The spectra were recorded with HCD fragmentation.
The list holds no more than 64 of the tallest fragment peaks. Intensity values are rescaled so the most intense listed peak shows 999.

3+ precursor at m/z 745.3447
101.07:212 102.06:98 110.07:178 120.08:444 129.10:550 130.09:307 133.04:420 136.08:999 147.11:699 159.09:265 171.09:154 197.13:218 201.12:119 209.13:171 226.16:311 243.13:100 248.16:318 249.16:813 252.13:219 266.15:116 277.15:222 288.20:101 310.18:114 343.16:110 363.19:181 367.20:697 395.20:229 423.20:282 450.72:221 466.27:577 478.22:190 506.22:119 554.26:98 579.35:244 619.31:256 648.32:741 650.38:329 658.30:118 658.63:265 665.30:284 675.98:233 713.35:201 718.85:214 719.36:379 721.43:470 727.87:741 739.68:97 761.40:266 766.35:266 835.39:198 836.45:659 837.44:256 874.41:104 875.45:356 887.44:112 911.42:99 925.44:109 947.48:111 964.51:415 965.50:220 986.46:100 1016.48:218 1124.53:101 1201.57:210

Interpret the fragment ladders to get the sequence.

At charge 3+, a precursor m/z of 745.3447 gives a neutral mass of 2233.012 Da.

The y ions, taken from the C-terminus, build up from water plus a proton (19.018):
y1 147.11: +128.09 = K
y2 310.18: +163.07 = Y
y3 367.20: +57.02 = G
y4 466.27: +99.07 = V
y5 579.35: +113.08 = L/I
y6 650.38: +71.03 = A
y7 721.43: +71.05 = A
y8 836.45: +115.02 = D
y9 964.51: +128.06 = Q
y10 1124.53: +160.02 = C(+57.02)
Taking the last y ion from MH+ leaves 1109.49 = a gap (residues unknown)

b ladder, starting at 1.007 for a proton, read from the N-terminus:
b2 277.15: +276.14 = a gap (could be L/I + Y, in either order)
b4 506.22: +229.07 = a gap (could be D + N, in either order)
b5 619.31: +113.09 = L/I
b6 766.35: +147.04 = M(+15.99)

Joining the ladders at b 766.35 and y 1124.53: 344.15 = a gap (residues unknown)

So far the sequence reads <276.14><229.07>LM(ox)<344.15>C(cam)QDAALVGYK, with masses in place of the unread parts. L = Leu or Ile.

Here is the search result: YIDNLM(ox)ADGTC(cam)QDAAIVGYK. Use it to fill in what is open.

276.14 = YI (calculated 276.147)
229.07 = DN (calculated 229.070)
344.15 = ADGT (calculated 344.133)
Its calculated mass is 2233.003 Da, and the precursor gives 2233.012.

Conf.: 0.99
Fragment ions:
mz,ion
101.07,Q immonium
129.10,y1-H2O
130.09,y1-NH3
133.04,C(cam) immonium
136.08,Y immonium
147.11,y1
249.16,a2
277.15,b2
310.18,y2
343.16,int. IDN
367.20,y3
466.27,y4
506.22,b4
554.26,y10-NH3 2+
579.35,y5
619.31,b5
650.38,y6
721.43,y7
766.35,b6
836.45,y8
947.48,y9-NH3
964.51,y9
1124.53,y10